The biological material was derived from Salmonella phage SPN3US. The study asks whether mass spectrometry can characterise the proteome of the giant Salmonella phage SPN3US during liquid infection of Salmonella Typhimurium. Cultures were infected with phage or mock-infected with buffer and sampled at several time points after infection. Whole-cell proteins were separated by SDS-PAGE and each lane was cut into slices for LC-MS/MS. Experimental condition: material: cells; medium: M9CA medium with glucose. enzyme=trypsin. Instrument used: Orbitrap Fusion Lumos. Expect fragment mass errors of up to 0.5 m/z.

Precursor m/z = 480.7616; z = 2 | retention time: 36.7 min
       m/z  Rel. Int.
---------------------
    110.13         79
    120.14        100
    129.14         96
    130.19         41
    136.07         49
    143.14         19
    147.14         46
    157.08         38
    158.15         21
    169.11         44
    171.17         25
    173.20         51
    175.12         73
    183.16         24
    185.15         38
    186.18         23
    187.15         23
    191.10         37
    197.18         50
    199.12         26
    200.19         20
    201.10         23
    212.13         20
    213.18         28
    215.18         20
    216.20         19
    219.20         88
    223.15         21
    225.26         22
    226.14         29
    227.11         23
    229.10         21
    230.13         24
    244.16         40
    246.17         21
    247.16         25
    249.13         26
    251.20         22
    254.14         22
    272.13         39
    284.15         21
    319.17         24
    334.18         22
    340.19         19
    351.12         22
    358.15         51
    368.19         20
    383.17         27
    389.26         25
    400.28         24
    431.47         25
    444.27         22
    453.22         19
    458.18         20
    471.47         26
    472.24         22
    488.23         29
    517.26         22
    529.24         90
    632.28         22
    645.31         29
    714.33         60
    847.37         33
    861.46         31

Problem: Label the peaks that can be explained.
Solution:
147.14  y1
319.17  y3
529.24  y5
714.33  y7
358.15  y7^2
861.46  y8
247.16  b2
129.14  y1-18
229.10  b2-18
219.20  a2
120.14  imm F

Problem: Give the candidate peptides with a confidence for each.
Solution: VFGQPLGDK (99%)

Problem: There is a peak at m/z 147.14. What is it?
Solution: The m/z 147.14 peak is y1, meaning the last residue (K), charge 1+.

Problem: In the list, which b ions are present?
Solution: b2.